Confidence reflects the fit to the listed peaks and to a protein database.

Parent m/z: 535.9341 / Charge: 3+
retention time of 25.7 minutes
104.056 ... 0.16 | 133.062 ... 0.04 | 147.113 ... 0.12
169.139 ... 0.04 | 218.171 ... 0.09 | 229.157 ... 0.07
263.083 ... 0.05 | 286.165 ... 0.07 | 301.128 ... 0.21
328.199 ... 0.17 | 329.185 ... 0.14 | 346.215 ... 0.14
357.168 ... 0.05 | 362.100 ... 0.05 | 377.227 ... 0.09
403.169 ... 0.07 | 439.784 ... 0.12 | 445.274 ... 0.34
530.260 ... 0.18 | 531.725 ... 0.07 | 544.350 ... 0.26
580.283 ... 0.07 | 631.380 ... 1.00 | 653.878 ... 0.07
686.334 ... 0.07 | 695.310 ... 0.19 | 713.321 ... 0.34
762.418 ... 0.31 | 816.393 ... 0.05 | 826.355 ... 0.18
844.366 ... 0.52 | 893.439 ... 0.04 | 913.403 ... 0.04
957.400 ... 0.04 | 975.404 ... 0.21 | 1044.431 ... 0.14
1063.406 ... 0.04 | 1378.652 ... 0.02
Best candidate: YHTPVDMMSVVQAK - 0.90
Modified residues: none | Precursor mass error: +7.1 ppm | Cleavages seen: 8 of 13 | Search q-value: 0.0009 | Protein: Nebulin (NEB, A0A8C4F3W3) | Taxon: Dicentrarchus labrax | Precursor neutral mass: 1604.780 Da
Peaks accounted for: 631.380 is y6; 844.366 is b7; 713.321 is b6; 445.274 is y4; 762.418 is y7; 544.350 is y5; 301.128 is b2; 975.404 is b8; 695.310 is b6-H2O; 826.355 is b7-H2O; 530.260 is parent-NH3+++; 328.199 is y3-H2O; 346.215 is y3; 1044.431 is b9-H2O; 329.185 is y3-NH3; 147.113 is y1; 531.725 is b9++; 580.283 is b5-H2O; 357.168 is b6++; 957.400 is b8-H2O

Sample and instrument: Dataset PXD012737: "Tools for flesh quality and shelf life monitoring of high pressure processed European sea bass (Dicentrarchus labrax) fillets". Sampled organism(s): Dicentrarchus labrax. Sample details: run type: pooled QC. Protease for the digest: trypsin. For these measurements the instrument was TripleTOF 5600.